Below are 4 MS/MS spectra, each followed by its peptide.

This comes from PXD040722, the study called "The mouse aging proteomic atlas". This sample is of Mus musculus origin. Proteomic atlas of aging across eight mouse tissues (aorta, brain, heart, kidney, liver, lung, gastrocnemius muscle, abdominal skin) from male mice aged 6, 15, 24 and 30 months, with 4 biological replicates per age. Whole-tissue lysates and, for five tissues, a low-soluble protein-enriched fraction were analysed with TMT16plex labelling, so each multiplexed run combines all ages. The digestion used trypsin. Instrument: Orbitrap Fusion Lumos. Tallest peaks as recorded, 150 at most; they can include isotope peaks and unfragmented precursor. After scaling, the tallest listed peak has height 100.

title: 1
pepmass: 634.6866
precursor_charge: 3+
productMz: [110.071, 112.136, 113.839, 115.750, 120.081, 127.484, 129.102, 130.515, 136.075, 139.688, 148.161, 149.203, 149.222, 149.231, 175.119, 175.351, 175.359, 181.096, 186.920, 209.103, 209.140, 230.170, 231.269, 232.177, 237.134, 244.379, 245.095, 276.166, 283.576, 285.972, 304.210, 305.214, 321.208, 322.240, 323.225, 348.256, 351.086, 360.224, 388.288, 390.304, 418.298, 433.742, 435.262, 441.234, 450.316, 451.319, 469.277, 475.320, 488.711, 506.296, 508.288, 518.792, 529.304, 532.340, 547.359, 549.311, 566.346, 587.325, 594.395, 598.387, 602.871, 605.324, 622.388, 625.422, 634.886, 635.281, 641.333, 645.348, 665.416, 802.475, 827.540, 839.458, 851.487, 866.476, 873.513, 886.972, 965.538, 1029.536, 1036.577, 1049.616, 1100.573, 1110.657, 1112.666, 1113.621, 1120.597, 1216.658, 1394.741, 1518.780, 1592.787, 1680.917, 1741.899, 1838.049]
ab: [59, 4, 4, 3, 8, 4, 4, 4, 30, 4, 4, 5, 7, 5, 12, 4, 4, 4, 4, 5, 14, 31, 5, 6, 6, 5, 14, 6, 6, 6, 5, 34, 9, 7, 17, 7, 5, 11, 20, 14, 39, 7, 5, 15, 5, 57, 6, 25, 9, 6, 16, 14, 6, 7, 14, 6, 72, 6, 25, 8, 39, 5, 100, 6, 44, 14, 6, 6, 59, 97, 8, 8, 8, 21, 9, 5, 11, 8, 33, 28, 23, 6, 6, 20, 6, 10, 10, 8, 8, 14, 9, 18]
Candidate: [TMTpro]-LGFPM[Oxidation]YAHVDK[TMTpro]
Assignment confidence: almost certain
Annotation:
y1	451.319
y2	566.346
y3	665.416
y4	802.475
y5	873.513
y6	1036.577
y6²⁺	518.792
b1	418.298
b2	475.320
b3	622.388
b5	866.476
b6	1029.536
b7	1100.573
y8-CH4SO	1216.658
b6-CH4SO	965.538
a1	390.304
a3	594.395
int. AH	209.103
int. HV-CO	209.140
int. HV	237.134
int. PM[Oxidation]	245.095
imm(H)	110.071
imm(F)	120.081
imm(Y)	136.075
cleaved tag	305.214

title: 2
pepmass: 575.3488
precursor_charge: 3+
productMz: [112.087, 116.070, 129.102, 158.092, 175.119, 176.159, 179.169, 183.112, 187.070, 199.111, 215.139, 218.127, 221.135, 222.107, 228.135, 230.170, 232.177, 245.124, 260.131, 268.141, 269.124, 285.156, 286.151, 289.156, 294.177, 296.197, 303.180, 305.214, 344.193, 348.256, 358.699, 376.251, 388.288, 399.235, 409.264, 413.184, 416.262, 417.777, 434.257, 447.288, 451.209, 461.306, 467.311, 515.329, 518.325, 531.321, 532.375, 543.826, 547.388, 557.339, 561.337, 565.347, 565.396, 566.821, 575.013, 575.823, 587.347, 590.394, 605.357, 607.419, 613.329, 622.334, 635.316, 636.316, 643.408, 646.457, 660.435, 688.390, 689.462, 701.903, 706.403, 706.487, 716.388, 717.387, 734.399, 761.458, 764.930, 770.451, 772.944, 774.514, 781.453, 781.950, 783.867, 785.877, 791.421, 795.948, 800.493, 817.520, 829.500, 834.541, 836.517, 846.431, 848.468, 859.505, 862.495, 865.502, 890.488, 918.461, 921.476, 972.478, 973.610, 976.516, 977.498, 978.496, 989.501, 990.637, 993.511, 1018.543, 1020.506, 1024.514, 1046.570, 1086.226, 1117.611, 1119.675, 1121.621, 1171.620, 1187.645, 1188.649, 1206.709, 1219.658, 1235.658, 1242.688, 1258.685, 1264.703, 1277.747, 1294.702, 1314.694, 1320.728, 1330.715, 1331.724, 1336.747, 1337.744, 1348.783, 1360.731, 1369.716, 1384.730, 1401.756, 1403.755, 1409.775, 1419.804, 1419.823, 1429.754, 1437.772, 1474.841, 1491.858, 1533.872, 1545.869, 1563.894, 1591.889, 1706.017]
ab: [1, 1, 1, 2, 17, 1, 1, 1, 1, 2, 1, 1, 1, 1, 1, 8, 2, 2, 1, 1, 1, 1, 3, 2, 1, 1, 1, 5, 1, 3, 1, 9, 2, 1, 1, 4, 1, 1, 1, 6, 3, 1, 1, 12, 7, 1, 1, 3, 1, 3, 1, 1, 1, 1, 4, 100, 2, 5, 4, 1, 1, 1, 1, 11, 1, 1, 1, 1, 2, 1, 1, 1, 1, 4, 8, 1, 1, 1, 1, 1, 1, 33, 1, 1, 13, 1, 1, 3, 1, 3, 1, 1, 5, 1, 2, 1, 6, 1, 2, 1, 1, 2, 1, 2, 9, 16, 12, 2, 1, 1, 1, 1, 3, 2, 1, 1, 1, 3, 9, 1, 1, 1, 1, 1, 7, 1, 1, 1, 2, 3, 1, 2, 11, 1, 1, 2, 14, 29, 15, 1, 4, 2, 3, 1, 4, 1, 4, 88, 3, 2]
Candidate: [TMTpro]-AAASEGVQVK[TMTpro]R
Assignment confidence: almost certain
Annotation:
y1	175.119
y2	607.419
y3	706.487
y4	834.541
y4²⁺	417.777
y5²⁺	467.311
y6	990.637
y7	1119.675
y8	1206.709
y9	1277.747
y10	1348.783
b1	376.251
b2	447.288
b3	518.325
b4	605.357
b5	734.399
b6	791.421
b7	890.488
b8	1018.543
b9	1117.611
y1-NH3	158.092
y2-NH3	590.394
y3-NH3	689.462
y4-NH3	817.520
y4-NH3²⁺	409.264
y6-NH3	973.610
b4-H2O	587.347
b5-H2O	716.388
a1	348.256
a5	706.403
a7	862.495
int. GVQ	285.156
int. QVK[TMTpro]	660.435
imm(R-NH3)	112.087
cleaved tag	305.214

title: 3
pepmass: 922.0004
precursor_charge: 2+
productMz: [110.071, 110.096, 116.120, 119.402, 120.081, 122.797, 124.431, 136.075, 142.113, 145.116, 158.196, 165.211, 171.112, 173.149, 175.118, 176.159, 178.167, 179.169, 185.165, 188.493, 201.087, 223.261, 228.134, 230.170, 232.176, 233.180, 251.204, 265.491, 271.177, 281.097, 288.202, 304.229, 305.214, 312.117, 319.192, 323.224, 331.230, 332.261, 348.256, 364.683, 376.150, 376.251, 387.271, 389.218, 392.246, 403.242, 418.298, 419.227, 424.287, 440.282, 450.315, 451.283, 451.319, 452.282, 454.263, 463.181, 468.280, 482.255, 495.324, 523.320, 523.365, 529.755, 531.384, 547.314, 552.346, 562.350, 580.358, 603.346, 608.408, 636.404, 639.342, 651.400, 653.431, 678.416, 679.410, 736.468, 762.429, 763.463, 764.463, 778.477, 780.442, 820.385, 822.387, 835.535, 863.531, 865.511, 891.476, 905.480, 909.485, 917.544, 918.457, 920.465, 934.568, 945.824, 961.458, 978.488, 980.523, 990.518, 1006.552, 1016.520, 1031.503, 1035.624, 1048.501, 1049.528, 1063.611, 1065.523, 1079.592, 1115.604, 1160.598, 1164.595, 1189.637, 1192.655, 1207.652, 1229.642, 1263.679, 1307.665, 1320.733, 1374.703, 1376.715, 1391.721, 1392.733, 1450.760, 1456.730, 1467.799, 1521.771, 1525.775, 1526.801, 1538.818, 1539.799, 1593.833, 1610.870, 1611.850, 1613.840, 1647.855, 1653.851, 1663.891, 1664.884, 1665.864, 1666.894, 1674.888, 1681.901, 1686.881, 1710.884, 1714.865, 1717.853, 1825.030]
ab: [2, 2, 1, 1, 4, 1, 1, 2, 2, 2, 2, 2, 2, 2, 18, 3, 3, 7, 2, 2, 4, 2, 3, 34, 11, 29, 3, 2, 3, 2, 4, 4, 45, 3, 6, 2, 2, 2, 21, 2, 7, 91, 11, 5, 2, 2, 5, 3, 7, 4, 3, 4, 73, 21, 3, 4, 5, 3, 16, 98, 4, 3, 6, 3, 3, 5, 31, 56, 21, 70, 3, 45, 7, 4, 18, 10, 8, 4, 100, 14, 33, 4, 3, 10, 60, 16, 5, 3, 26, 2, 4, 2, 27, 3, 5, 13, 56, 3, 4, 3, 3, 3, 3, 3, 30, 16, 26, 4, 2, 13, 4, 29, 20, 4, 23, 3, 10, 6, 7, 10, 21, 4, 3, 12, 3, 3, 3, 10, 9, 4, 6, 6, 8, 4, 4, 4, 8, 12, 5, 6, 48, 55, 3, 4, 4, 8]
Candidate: [TMTpro]-FQVVSPYDSEVLR
Assignment confidence: almost certain
Annotation:
y1	175.118
y2	288.202
y3	387.271
y5	603.346
y8	978.488
y9	1065.523
y10	1164.595
y12	1391.721
b1	452.282
b3	679.410
b4	778.477
b5	865.511
b10	1456.730
y2-NH3	271.177
y8-NH3	961.458
y9-NH3	1048.501
y12-NH3	1374.703
a1	424.287
a2	552.346
imm(F)	120.081
imm(Y)	136.075
cleaved tag	305.214

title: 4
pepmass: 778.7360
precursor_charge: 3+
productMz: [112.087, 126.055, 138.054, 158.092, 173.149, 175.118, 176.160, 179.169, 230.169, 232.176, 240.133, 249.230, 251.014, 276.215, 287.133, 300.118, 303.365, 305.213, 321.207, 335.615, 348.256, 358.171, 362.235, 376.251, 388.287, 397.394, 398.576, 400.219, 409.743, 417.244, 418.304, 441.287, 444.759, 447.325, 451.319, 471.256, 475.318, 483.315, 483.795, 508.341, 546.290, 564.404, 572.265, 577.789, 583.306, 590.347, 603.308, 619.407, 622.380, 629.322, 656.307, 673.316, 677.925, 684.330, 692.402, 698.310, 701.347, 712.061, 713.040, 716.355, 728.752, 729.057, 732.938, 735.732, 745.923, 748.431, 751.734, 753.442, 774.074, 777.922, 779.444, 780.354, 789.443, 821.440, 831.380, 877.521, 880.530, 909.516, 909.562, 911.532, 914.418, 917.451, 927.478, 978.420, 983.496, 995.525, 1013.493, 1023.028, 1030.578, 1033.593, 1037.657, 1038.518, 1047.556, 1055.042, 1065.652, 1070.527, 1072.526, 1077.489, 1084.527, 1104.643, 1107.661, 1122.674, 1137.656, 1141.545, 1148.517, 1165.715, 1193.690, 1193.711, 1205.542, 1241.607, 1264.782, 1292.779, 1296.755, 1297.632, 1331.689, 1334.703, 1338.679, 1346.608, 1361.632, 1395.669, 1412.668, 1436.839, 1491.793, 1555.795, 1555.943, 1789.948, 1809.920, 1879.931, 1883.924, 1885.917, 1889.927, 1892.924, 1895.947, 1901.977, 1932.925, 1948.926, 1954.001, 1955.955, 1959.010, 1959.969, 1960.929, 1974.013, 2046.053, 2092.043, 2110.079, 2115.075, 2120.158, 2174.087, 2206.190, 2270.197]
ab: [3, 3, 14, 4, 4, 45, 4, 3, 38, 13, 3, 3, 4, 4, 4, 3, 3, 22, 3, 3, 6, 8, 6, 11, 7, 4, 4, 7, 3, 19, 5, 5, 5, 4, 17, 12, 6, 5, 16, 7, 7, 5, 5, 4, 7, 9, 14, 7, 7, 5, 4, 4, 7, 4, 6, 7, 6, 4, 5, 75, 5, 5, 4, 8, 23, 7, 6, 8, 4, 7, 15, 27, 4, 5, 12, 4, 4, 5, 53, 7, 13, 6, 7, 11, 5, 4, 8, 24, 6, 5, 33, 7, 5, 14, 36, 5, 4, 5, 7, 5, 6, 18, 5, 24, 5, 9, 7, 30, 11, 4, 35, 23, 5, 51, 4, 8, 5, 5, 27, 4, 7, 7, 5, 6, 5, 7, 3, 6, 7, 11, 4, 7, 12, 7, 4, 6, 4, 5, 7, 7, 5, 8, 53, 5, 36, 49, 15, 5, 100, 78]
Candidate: [TMTpro]-GK[TMTpro]DGVGAVM[Oxidation]DSM[Oxidation]ELER
Assignment confidence: almost certain
Annotation:
y1	175.118
y3	417.244
y4	546.290
y6	780.354
b1	362.235
b3	909.562
b4²⁺	483.795
b5	1065.652
b6	1122.674
b7	1193.711
b8	1292.779
b11²⁺	821.440
y1-NH3	158.092
y2-NH3	287.133
y3-NH3	400.219
y5-CH4SO	629.322
y6-CH4SO	716.355
y7-CH4SO	831.380
y8-CH4SO	978.420
y9-CH4SO	1077.489
y10-CH4SO	1148.517
y11-CH4SO	1205.542
y13-CH4SO	1361.632
a5	1037.657
a7	1165.715
a8	1264.782
imm(R-NH3)	112.087
cleaved tag	305.213